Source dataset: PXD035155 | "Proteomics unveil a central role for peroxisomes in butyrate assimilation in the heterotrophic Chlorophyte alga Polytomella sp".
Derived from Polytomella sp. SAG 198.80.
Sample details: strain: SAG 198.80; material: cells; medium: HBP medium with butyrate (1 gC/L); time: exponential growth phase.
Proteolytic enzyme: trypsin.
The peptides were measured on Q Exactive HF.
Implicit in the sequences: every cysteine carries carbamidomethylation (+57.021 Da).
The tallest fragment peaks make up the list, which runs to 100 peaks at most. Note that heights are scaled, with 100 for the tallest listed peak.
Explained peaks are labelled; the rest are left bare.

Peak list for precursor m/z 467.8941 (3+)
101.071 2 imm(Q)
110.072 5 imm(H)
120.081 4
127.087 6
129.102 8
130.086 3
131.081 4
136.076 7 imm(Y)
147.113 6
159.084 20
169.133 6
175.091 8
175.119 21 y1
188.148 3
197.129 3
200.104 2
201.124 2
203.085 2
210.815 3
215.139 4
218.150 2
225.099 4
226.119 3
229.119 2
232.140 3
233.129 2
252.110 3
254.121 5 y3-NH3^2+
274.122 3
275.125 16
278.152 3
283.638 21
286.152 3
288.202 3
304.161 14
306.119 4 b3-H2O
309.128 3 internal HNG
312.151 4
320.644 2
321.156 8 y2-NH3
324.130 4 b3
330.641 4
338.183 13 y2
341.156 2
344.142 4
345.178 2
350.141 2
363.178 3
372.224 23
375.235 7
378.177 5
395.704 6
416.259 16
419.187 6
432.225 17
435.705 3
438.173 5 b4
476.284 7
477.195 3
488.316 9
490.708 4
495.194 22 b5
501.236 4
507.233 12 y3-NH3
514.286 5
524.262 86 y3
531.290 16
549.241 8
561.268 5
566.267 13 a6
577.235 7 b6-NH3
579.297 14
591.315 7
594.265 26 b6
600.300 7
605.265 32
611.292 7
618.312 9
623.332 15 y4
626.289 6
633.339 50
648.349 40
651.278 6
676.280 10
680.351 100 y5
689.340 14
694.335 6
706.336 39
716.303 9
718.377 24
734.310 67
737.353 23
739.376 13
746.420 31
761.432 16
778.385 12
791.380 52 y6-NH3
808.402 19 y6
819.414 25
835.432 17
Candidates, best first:
1. GEHNGVQGVWYR (confidence 99%)
Mods: none | Formula: C62H88N20O18 | Calculated mass: 1400.6585 Da | Precursor mass error: +1.4 ppm | Bond coverage: 9 of 11 | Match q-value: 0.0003 | Protein: 1,4-alpha-glucan branching enzyme (PPAR00522_LOCUS14959, A0A7S0YKA0) | Order not shown by the fragments: G1-H3